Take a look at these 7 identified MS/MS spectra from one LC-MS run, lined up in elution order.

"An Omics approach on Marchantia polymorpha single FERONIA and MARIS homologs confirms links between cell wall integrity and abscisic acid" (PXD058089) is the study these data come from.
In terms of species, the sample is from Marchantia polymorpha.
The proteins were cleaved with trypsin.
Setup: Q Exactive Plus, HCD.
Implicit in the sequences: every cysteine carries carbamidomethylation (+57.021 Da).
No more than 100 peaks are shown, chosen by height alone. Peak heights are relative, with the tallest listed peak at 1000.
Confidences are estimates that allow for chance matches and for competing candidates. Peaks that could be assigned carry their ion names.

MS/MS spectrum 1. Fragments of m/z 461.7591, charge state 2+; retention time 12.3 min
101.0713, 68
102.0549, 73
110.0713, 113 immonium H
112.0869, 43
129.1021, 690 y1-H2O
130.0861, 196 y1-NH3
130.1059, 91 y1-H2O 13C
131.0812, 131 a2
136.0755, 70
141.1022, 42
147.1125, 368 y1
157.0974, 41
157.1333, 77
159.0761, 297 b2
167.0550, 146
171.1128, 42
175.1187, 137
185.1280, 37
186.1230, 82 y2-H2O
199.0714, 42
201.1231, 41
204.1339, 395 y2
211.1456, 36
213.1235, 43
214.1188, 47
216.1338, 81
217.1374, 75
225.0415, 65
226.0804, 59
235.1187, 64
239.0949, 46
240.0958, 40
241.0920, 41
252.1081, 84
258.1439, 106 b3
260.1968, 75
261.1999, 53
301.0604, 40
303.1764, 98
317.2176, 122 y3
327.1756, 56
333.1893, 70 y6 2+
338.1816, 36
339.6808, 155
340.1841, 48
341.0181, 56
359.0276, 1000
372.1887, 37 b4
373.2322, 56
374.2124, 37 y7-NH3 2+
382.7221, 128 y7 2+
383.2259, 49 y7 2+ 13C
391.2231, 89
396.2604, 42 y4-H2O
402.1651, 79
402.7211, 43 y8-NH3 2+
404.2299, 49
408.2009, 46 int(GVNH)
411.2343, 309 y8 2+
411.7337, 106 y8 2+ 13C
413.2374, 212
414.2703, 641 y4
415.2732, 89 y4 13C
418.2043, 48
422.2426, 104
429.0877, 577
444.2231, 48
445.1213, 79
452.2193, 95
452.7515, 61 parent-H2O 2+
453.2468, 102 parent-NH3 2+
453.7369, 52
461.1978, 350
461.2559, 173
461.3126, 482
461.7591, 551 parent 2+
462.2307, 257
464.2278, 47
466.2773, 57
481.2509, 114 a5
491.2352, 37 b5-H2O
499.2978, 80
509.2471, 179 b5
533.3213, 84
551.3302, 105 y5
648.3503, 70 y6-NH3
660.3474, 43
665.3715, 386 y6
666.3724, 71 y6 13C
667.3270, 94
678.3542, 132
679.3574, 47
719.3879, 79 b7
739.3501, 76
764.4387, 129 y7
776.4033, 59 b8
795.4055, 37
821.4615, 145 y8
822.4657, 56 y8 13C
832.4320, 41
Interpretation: TGVNHPLGK
How sure: 0.99
Not ruled out: none
Chemical formula: C40H67N13O12
Calculated mass: 921.5032 Da
Precursor mass error: +0.5 ppm
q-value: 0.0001
Order not fixed by the main ion series: none

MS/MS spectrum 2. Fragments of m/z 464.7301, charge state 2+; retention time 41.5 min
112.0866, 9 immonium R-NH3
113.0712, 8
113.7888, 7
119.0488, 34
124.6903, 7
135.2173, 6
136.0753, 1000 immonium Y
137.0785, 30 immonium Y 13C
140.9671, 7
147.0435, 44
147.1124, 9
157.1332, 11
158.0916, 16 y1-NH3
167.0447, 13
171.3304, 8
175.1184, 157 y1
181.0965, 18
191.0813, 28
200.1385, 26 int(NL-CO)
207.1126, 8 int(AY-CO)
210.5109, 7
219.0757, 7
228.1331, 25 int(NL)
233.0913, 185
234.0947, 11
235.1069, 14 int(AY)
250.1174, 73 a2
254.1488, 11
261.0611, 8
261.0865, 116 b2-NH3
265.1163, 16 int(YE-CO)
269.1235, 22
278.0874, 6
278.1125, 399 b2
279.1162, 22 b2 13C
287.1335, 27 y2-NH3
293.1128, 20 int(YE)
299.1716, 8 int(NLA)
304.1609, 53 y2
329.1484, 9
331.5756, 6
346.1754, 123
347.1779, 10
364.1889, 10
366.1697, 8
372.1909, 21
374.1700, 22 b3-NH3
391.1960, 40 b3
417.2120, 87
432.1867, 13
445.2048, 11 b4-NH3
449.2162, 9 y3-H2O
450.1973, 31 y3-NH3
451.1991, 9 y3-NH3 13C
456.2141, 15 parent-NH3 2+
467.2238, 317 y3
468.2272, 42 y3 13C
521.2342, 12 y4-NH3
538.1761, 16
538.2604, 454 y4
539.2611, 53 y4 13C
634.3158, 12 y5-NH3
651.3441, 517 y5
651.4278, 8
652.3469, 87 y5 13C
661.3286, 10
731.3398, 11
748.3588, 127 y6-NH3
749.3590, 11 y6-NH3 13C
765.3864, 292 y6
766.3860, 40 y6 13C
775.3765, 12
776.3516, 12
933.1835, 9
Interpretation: YNLAYER
How sure: 0.99
Not ruled out: none
Chemical formula: C42H61N11O13
Calculated mass: 927.4450 Da
Precursor mass error: +0.7 ppm
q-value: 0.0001
Order not fixed by the main ion series: none

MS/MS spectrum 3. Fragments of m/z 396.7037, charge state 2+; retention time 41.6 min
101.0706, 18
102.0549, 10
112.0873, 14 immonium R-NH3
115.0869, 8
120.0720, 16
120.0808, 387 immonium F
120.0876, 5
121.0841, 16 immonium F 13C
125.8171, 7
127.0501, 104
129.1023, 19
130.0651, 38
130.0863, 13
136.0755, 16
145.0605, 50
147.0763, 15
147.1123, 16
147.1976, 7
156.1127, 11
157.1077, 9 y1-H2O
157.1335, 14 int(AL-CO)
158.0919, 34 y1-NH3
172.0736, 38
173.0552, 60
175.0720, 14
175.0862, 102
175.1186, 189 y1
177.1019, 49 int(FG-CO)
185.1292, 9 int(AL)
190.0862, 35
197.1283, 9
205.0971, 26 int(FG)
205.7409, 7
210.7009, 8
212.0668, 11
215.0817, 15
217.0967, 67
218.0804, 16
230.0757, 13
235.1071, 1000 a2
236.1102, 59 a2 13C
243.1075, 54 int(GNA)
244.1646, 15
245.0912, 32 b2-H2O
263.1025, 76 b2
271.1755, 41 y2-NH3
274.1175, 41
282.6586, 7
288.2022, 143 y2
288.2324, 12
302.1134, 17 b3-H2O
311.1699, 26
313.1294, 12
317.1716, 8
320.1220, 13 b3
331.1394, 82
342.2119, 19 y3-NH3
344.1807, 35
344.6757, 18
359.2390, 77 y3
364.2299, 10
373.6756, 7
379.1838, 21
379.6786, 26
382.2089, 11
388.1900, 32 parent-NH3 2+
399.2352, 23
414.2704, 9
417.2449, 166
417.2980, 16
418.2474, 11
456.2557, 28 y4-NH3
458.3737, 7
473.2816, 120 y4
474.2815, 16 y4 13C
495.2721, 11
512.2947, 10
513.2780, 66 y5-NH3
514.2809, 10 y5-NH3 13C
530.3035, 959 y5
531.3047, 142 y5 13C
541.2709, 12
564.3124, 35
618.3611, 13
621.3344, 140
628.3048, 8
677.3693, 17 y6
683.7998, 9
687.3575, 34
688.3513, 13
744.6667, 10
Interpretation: DFGNALR
How sure: 0.99
Not ruled out: none
Chemical formula: C34H53N11O11
Calculated mass: 791.3926 Da
Precursor mass error: +0.3 ppm
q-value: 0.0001
Order not fixed by the main ion series: none
Probable second peptide in the scan: GDGFELR, 2+, precursor 397.20. Ions: 173.0552 [b2], 230.0757 [b3], 417.2449 [y3], 564.3124 [y4], 621.3344 [y5]

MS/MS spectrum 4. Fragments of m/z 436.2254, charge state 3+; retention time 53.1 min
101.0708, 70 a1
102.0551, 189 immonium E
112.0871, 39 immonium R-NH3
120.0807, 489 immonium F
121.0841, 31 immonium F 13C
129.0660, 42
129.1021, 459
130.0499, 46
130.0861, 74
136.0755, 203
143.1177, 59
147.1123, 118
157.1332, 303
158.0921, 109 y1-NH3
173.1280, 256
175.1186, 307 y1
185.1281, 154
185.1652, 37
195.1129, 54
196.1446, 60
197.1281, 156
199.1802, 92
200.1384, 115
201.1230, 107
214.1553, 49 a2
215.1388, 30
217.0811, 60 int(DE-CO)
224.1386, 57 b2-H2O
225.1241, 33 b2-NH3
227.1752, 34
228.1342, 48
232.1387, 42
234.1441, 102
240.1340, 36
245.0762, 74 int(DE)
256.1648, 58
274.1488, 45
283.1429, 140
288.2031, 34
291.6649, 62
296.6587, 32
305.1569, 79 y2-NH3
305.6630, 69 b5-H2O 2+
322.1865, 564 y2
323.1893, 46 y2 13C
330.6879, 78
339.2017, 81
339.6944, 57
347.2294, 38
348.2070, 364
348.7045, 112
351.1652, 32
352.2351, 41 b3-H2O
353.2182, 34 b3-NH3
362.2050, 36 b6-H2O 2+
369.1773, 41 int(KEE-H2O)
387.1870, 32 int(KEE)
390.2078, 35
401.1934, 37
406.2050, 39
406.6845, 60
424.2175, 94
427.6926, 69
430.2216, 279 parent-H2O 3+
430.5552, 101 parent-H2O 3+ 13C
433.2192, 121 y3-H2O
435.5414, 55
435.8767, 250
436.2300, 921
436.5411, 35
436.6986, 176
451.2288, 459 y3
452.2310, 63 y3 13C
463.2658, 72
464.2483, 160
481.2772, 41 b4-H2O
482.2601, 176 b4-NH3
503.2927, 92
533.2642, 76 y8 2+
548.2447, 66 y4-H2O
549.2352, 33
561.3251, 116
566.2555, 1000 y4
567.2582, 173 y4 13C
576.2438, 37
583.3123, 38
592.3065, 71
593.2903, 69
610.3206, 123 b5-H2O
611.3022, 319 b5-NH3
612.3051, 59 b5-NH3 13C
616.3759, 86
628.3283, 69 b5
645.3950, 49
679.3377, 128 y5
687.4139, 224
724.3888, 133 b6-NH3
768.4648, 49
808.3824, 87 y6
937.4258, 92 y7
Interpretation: QLKEEIDEFR
How sure: 0.99
Not ruled out: none
Chemical formula: C57H91N15O20
Calculated mass: 1305.6565 Da
Precursor mass error: -1.6 ppm
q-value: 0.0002
Order not fixed by the main ion series: Q1-L2

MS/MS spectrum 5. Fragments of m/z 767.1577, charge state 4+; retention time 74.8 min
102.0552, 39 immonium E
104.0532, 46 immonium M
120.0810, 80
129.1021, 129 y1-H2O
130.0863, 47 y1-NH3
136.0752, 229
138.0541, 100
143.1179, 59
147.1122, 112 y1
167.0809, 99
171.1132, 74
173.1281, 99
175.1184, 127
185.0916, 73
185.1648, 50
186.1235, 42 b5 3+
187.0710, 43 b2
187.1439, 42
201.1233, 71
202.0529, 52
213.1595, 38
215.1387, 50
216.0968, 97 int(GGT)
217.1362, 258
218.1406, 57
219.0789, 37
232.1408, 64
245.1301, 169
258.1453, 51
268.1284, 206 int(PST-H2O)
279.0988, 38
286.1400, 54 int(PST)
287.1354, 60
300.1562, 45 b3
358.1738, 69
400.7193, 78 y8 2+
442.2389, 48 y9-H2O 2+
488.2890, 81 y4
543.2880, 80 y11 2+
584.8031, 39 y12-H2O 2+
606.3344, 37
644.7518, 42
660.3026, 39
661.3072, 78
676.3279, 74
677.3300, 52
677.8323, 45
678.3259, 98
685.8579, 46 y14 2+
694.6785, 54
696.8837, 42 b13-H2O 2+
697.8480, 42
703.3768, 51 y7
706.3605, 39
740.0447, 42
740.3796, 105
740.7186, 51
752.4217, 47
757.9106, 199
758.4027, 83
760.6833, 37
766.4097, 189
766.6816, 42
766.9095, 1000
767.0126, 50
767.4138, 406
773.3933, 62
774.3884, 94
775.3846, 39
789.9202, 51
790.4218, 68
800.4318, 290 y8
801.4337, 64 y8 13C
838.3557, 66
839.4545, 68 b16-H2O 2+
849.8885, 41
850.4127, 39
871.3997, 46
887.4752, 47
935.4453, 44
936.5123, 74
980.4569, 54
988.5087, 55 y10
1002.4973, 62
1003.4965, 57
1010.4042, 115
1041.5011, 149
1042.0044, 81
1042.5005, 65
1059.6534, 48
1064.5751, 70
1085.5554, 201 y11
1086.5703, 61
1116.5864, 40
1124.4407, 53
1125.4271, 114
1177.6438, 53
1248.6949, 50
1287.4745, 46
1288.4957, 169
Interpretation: DALKKPVEETVLSPSTPSTPSTPGGTPLMK
How sure: 0.90
Not ruled out: none
Chemical formula: C134H225N33O46S
Calculated mass: 3064.6002 Da
Precursor mass error: +0.5 ppm
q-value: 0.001
Order not fixed by the main ion series: D1-A2, P6-T16, P17-T19, S21-T22, G24-T26, P27-M29

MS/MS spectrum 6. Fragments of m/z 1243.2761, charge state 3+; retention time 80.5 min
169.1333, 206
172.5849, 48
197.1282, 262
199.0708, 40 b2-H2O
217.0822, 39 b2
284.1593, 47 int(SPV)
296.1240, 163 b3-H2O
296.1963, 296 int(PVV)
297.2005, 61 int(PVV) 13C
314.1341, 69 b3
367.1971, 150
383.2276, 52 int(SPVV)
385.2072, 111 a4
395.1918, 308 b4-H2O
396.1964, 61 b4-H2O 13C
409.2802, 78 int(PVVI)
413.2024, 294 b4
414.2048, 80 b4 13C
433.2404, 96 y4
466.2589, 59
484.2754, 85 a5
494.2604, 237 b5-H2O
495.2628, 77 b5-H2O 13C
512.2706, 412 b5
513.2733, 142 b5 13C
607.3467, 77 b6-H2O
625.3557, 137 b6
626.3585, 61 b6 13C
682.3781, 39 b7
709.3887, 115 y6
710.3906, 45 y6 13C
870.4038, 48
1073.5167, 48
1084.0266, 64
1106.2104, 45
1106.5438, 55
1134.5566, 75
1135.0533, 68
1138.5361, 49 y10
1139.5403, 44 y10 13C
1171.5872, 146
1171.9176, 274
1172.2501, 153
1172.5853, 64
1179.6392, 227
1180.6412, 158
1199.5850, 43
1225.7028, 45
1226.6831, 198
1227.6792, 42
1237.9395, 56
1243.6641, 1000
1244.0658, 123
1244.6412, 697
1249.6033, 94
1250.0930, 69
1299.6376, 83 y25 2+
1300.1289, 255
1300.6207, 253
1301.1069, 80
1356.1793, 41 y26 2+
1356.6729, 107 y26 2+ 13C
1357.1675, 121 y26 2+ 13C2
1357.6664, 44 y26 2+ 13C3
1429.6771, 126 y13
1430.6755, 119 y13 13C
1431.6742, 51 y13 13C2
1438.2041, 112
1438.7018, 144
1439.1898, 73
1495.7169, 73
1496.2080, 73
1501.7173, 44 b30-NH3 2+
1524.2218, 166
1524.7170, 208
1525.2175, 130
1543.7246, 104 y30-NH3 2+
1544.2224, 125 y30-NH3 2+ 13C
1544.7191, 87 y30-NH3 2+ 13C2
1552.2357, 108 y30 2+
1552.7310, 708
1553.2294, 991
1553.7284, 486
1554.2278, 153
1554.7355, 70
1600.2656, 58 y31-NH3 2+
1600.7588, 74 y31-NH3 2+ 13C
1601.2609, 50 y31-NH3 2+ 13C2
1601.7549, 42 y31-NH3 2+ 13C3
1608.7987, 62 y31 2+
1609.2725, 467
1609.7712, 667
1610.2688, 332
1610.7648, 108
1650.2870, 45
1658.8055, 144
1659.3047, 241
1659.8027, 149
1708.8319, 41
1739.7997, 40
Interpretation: ESPVVIGGDYITTETGTGLVHTAPGHGQEDYITGQK
How sure: 0.99
Not ruled out: none
Chemical formula: C162H251N43O58
Calculated mass: 3726.8013 Da
Precursor mass error: +1.4 ppm
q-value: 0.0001
Order not fixed by the main ion series: E1-S2, G8-Y10, T12-A23, P24-H26, G27-D30, Y31-I32, T33-K36

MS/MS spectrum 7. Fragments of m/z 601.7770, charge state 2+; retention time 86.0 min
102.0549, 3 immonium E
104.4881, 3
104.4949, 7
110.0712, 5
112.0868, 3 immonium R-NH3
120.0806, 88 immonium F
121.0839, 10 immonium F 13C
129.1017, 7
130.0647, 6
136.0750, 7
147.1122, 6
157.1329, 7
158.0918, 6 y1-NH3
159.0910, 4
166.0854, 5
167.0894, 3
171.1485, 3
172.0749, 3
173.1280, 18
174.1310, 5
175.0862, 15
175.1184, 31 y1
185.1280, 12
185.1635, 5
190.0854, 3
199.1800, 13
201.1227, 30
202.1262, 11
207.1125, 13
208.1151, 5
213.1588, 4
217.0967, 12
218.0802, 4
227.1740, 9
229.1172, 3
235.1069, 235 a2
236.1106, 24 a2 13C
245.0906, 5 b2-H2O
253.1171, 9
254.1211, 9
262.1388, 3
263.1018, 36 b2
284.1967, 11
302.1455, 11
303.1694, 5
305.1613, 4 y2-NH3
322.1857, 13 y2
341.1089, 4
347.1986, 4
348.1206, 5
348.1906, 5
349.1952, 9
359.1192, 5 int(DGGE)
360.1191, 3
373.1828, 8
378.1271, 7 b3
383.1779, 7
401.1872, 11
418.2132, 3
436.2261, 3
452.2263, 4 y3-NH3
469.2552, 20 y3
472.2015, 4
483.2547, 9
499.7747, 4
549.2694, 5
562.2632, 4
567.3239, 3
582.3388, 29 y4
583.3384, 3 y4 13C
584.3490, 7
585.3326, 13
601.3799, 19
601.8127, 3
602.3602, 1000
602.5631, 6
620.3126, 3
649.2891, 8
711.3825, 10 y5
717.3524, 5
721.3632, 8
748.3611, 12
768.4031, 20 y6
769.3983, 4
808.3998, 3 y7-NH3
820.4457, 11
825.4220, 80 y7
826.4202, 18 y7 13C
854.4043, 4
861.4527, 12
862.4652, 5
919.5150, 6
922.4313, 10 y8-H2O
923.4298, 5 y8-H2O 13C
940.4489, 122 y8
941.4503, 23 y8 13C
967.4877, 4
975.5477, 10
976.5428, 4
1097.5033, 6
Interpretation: DFDGGELFFR
How sure: 0.99
Not ruled out: none
Chemical formula: C56H75N13O17
Calculated mass: 1201.5404 Da
Precursor mass error: -0.8 ppm
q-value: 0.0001
Order not fixed by the main ion series: D1-F2